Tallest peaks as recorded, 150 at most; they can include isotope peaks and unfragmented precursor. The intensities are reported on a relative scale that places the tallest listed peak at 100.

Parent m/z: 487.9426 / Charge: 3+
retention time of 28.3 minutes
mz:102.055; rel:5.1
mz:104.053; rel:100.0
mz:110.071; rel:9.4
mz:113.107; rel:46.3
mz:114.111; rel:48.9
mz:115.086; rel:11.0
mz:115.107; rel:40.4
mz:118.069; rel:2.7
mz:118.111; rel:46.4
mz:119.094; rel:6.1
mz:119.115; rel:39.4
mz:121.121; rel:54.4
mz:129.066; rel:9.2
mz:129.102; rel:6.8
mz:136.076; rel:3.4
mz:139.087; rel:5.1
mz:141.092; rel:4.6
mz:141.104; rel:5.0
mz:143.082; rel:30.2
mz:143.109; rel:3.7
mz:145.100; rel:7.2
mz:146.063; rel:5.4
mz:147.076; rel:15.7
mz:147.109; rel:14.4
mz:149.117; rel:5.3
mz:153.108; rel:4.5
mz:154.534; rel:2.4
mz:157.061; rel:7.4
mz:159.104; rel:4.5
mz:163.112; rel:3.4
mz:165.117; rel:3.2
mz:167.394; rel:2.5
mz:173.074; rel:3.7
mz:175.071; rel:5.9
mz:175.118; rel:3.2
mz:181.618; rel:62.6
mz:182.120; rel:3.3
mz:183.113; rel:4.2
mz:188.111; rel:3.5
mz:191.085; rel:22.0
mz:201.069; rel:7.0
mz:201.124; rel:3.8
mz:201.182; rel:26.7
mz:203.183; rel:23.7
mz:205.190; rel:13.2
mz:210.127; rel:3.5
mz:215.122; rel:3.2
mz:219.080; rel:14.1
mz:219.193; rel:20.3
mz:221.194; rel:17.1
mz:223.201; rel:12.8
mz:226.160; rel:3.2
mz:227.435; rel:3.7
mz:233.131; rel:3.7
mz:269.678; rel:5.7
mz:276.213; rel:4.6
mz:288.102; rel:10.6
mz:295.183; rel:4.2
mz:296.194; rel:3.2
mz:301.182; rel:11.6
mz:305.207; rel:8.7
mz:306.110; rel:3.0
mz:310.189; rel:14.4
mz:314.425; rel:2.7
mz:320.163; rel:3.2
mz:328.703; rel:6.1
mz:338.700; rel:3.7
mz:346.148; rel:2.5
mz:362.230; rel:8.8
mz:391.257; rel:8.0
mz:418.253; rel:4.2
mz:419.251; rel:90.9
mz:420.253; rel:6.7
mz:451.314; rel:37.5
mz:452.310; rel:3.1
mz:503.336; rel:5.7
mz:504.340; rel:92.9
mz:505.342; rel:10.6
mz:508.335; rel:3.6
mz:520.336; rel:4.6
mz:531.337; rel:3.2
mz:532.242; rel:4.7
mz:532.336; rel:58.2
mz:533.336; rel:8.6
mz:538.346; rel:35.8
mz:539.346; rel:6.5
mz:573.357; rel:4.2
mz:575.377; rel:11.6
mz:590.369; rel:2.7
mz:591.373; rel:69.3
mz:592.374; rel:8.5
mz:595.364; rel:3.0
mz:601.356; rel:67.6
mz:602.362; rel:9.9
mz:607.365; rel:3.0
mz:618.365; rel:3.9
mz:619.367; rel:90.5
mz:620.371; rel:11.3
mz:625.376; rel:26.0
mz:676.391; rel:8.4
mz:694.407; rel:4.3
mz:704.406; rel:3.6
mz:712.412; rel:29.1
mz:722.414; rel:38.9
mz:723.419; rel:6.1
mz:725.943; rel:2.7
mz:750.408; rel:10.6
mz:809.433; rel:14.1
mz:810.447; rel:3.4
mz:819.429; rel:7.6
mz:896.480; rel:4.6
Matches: {"(itraq8)-NISM(ox)ASSK(itraq8)": "strong"}
PTMs: an iTRAQ 8-plex tag on the N-terminus, oxidation on M4 and an iTRAQ 8-plex tag on K8 | Elemental formula: C47[13C]14H108N16[15N]2O20S | Precursor mass error: -4.0 ppm | Residues whose order the peaks leave open: M4-A5
Peak annotations: 104.05 is imm. M; 113.11 is reporter ion; 114.11 is reporter ion; 115.11 is reporter ion; 118.11 is reporter ion; 119.12 is reporter ion; 121.12 is reporter ion; 147.08 is internal SS-CO; 157.06 is internal SS-H2O; 175.07 is internal SS; 183.11 is internal IS-H2O; 191.09 is internal M(ox)A-CO; 201.12 is internal IS; 219.08 is internal M(ox)A; 226.16 is y1++; 269.68 is y2++; 305.21 is cleaved tag; 306.11 is internal SM(ox)A; 391.26 is a1; 419.25 is b1; 420.25 is b1 M+1; 451.31 is y1; 504.34 is a2; 505.34 is a2 M+1; 520.34 is y2-H2O; 532.34 is b2; 533.34 is b2 M+1; 538.35 is y2; 539.35 is y2 M+1; 591.37 is a3; 592.37 is a3 M+1; 601.36 is b3-H2O; 602.36 is b3-H2O M+1; 607.37 is y3-H2O; 619.37 is b3; 620.37 is b3 M+1; 625.38 is y3; 819.43 is b5-H2O

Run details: The sample material stems from Capra hircus. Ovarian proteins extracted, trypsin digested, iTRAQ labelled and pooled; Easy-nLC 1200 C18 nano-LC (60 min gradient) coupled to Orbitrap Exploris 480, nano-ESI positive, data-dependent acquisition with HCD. Sample details: strain: Anhui white goat; material: ovary; itraq mix: prepubertal and pubertal ovaries. Enzyme used for proteolysis: trypsin.